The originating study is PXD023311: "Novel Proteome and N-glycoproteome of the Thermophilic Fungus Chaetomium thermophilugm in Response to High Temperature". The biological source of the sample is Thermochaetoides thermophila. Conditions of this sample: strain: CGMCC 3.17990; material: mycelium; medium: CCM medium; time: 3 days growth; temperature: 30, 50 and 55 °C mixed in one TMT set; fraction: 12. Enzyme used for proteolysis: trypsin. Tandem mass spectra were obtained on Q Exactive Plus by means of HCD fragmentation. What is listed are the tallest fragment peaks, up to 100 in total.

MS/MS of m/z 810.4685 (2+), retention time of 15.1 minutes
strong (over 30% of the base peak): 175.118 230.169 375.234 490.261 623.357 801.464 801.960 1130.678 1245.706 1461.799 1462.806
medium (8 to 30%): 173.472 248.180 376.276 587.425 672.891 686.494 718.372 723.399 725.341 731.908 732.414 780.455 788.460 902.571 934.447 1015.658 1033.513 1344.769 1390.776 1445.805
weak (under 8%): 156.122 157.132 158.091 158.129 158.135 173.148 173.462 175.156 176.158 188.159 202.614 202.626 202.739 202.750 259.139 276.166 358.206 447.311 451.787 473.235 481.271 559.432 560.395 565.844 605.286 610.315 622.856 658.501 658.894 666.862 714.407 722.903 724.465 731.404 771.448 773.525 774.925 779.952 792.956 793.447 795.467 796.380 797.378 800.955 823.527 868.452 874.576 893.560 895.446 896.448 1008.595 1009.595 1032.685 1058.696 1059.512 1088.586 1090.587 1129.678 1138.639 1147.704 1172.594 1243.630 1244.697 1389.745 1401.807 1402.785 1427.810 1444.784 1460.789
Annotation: 158.091: y1-NH3 | 175.118: y1 | 230.169: intact tag | 259.139: y2-NH3 | 276.166: y2 | 358.206: y3-NH3 | 375.234: y3 | 473.235: y4-NH3 | 490.261: y4 | 559.432: a1 | 565.844: b6++ | 587.425: b1 | 605.286: y5 | 623.357: b7++ | 658.501: a2 | 672.891: b8++ | 686.494: b2 | 714.407: b9-H2O++ | 718.372: y6 | 773.525: b3 | 801.464: p-H2O++ | 801.960: p-NH3++ | 874.576: a4 | 902.571: b4 | 934.447: y8 | 1015.658: b5 | 1033.513: y9 | 1130.678: b6 | 1245.706: b7 | 1344.769: b8 | 1427.810: b9-H2O
Match: [TMT6plex]-K[TMT6plex]VSELDDVTR
Reliability: 0.99
Modifications: a TMT 6/10/11-plex tag on the N-terminus and a TMT 6/10/11-plex tag on K1 | Chemical formula: C64[13C]8H124N16[15N]2O23 | Bonds covered: 9 of 9 | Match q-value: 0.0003 | Precursor neutral mass: 1618.922 Da | Residues whose order the peaks leave open: none